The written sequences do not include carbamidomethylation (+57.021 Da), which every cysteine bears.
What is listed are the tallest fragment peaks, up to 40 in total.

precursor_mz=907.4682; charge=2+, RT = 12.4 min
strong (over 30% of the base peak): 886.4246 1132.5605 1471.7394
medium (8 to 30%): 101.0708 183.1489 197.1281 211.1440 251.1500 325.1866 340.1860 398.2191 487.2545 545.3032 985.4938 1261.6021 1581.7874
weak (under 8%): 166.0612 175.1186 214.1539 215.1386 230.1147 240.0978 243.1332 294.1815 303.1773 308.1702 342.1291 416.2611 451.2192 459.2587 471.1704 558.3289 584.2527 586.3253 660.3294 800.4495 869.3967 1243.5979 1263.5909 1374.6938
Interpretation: LTQPIEFVPEDEIQR (confidence 99%)
Explained intensity: 89%
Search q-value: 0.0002
Neutral mass: 1812.922 Da
What each peak is: y1 +R 175.12, y2 +Q 303.18, y3 +I 416.26, y4 +E 545.30, y5 +D 660.33, y7 +PE 886.42, y8 +V 985.49, y9 +F 1132.56, y10 +E 1261.60, y11 +I 1374.69, y12 +P 1471.74, b2 +LT 215.14, y7-NH3 869.40, y10-H2O 1243.60, y13-H2O 1581.79, b2-H2O 197.13, b3-H2O 325.19, internal PI-CO 183.15, internal PI 211.14, internal TQ 230.11, internal IE 243.13, internal PIE 340.19, internal PED 342.13, internal PEDE 471.17, internal PIEF 487.25, internal PEDEI 584.25, internal PIEFV 586.33, imm Q 101.07

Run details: Digest: trypsin. The measurements were made on Orbitrap Fusion Lumos.